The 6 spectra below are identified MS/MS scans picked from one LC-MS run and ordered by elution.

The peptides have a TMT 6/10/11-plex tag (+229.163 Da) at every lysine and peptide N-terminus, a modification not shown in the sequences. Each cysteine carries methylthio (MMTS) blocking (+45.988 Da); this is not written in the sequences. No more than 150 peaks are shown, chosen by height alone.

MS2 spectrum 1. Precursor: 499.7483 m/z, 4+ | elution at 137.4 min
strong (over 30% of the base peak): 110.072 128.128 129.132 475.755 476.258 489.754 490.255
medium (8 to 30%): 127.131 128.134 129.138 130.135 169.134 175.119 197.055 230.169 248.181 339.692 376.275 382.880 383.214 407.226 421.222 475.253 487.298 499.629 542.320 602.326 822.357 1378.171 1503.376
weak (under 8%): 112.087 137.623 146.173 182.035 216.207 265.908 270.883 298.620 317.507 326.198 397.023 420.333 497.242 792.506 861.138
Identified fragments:
  175.12 y1 +R
  487.30 y4 +LQA
  602.33 y5 +D
  822.36 y7 +CA
  339.69 b3^2+ +RYE
  421.22 b4^2+ +Y
  489.75 b5^2+ +H
  110.07 immonium H
  112.09 immonium R-17
  230.17 whole tag
  127.13 reporter
  128.13 reporter
  128.13 reporter
  129.13 reporter
  129.14 reporter
  130.14 reporter
  490.26 b5^2+ isotope
Peptide candidates:
- RYEYHPVCADLQAR | 99%
Species: Oryctolagus cuniculus; Precursor neutral mass: 1994.964 Da; Order taken from the database: R1-E3, P6-V7, C8-A9, L11-A13

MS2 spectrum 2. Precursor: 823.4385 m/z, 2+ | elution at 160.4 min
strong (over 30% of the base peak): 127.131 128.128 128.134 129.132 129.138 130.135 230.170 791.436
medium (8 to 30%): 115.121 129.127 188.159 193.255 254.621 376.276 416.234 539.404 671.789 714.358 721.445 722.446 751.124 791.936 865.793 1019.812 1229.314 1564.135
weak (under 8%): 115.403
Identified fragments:
  376.28 y1 +K
  721.45 y4 +PTF
  416.23 b2 +AD
  714.36 b5-64
  791.44 precursor-64^2+
  230.17 whole tag
  127.13 reporter
  128.13 reporter
  128.13 reporter
  129.13 reporter
  129.13 reporter
  129.14 reporter
  130.14 reporter
  722.45 y4 isotope
  791.94 precursor-64^2+ isotope
Peptide candidates:
- ADM(ox)NTFPTFK | 90%
Precursor neutral mass: 1644.862 Da; Order taken from the database: A1-D2, M3-F6, P7-F9

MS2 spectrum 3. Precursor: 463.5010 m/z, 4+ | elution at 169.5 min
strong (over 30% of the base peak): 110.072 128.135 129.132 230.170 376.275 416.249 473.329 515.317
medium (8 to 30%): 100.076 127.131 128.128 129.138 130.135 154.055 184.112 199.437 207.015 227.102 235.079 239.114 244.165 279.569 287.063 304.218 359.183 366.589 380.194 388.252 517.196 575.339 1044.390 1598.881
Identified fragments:
  376.28 y1 +K
  473.33 y2 +P
  380.19 y4^2+ +HC
  416.25 b1 +W
  515.32 b2 +V
  388.25 a1
  227.10 internal PE
  239.11 internal TH
  287.06 internal HC
  110.07 immonium H
  230.17 whole tag
  127.13 reporter
  128.13 reporter
  128.14 reporter
  129.13 reporter
  129.14 reporter
  130.14 reporter
Peptide candidates:
- WVPEITHHCPK | 99%
Precursor neutral mass: 1849.975 Da; Order taken from the database: P3-H7, H8-C9

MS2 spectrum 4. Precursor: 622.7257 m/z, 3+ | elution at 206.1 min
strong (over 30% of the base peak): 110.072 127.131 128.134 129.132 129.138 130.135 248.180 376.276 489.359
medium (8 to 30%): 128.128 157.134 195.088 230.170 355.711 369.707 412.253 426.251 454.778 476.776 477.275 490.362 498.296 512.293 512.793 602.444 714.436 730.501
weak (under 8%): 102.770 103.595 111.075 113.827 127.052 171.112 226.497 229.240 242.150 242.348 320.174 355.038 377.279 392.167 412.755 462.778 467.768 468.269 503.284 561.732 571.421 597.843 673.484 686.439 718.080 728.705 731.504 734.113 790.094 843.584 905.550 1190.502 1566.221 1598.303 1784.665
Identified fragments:
  376.28 y1 +K
  489.36 y2 +L
  602.44 y3 +I
  673.48 y4 +A
  730.50 y5 +G
  843.58 y6 +L
  320.17 b4^2+
  369.71 b5^2+ +V
  426.25 b6^2+ +L
  476.78 b7^2+ +T
  512.29 b8^2+ +A
  467.77 b7-18^2+
  503.28 b8-18^2+
  171.11 internal LG
  242.15 internal ALG
  110.07 immonium H
  230.17 whole tag
  127.13 reporter
  128.13 reporter
  128.13 reporter
  129.13 reporter
  129.14 reporter
  130.14 reporter
  111.08 immonium H isotope
  377.28 y1 isotope
  468.27 b7-18^2+ isotope
  477.28 b7^2+ isotope
  490.36 y2 isotope
  512.79 b8^2+ isotope
  731.50 y5 isotope
Peptide candidates:
- HGNTVLTALGAILK | 99%
Species: Oryctolagus cuniculus; Precursor neutral mass: 1865.155 Da; Order taken from the database: H1-T4

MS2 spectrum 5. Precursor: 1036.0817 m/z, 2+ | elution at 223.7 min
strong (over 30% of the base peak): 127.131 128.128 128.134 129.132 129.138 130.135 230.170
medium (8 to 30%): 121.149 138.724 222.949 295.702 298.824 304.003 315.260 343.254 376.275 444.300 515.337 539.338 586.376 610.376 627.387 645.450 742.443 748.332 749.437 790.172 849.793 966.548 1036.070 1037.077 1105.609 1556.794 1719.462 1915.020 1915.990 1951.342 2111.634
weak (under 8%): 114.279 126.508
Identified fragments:
  376.28 y1 +K
  539.34 y2 +Y
  610.38 y3 +A
  966.55 y6 +IEN
  343.25 b1 +I
  444.30 b2 +T
  515.34 b3 +A
  586.38 b4 +A
  749.44 b5 +Y
  1105.61 b8 +LQD
  315.26 a1
  1036.07 precursor^2+
  230.17 whole tag
  127.13 reporter
  128.13 reporter
  128.13 reporter
  129.13 reporter
  129.14 reporter
  130.14 reporter
Peptide candidates:
- ITAAYLQDIENAYK | 99%
Species: Oryctolagus cuniculus; Precursor neutral mass: 2070.149 Da; Order taken from the database: L6-D8, I9-N11

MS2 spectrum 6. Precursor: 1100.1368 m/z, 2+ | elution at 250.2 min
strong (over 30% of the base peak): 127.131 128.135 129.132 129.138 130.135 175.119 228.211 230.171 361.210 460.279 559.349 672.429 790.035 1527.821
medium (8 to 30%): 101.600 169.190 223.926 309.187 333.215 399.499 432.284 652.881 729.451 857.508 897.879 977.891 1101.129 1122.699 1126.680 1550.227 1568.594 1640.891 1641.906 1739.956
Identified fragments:
  175.12 y1 +R
  1527.82 y15
  1640.89 y16 +I
  1739.96 y17 +V
  361.21 b1 +M
  460.28 b2 +V
  559.35 b3 +V
  672.43 b4 +I
  729.45 b5 +G
  857.51 b7 +AG
  1126.68 b10 +VIG
  333.22 a1
  432.28 a2
  230.17 whole tag
  127.13 reporter
  128.14 reporter
  129.13 reporter
  129.14 reporter
  130.14 reporter
  1641.91 y16 isotope
Peptide candidates:
- MVVIGAGVIGVELGSVWQR | 90%
Precursor neutral mass: 2198.259 Da; Order taken from the database: A6-G7, V8-G10, V11-Q18

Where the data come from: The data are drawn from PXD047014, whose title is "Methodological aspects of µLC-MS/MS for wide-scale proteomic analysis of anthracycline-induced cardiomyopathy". Sample: Oryctolagus cuniculus. LV myocardium lysed in SDC/urea, TCEP/MMTS, acetone precipitation, Lys-C/trypsin digestion, TMT 10-plex labelling and pooling, high-pH reversed-phase fractionation, microflow (HALO C18, 1 mm) or nanoflow LC on Q Exactive Plus, positive mode MS2. The sample: strain: New Zealand White; material: left ventricular myocardium; tmt channels: daunorubicin-treated and saline control, 3 animals each. Protease: trypsin. Fragmentation was carried out by HCD.